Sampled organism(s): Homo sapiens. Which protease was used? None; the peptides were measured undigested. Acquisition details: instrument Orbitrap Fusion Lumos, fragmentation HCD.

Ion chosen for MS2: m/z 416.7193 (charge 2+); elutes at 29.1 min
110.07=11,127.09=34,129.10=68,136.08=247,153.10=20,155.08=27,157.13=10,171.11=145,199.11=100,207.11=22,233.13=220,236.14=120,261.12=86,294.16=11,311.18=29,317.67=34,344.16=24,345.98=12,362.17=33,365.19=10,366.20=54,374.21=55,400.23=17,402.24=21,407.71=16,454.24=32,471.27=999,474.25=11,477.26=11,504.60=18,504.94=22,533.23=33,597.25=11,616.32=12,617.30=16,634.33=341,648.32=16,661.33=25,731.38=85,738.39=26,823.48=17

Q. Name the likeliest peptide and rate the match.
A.
#1 TPYPGRAA	firm, 99%

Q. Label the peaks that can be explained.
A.
PG-CO internal	127.09
Y immonium	136.08
PG internal	155.08
a2	171.11
b2	199.11
PY-CO internal	233.13
y5(2+)	236.14
PY internal	261.12
PGR internal	311.18
y6(2+)	317.67
b3-H2O	344.16
b3	362.17
y7(2+)	366.20
y4	374.21
prec-H2O(2+)	407.71
y5-NH3	454.24
y5	471.27
YPGR internal	474.25
y6-NH3	617.30
y6	634.33
y7	731.38